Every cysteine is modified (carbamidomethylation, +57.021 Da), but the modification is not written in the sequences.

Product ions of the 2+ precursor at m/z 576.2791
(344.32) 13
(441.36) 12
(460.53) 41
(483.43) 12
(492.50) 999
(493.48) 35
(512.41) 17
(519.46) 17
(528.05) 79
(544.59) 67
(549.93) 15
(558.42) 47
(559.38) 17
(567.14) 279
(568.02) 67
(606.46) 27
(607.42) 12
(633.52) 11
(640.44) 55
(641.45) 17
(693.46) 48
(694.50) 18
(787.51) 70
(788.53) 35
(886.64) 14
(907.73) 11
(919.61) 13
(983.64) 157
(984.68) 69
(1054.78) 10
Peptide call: PAPVM(ox)GSFSSR - 0.99
Elemental formula: C49H78N14O16S
Calculated monoisotopic mass: 1150.5441 Da
Error: -0.4 ppm
Share of listed intensity explained: 78%
Neutral mass: 1150.544 Da
Ions assigned: 492.50 y9²⁺, 512.41 b5, 528.05 y10²⁺, 567.14 prec-H2O²⁺, 640.44 y6, 641.45 y6 isotope, 787.51 y7, 788.53 y7 isotope, 983.64 y9, 984.68 y9 isotope

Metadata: Taxon: Selaginella moellendorffii. Recorded for this sample: run type: fraction series; material: green tissue; extract: native protein extract, size exclusion chromatography; fraction: SEC fraction 30. Proteins were cut into peptides with trypsin. Measured on Orbitrap Fusion Lumos. MS2 resolution: low (0.5 m/z tolerance).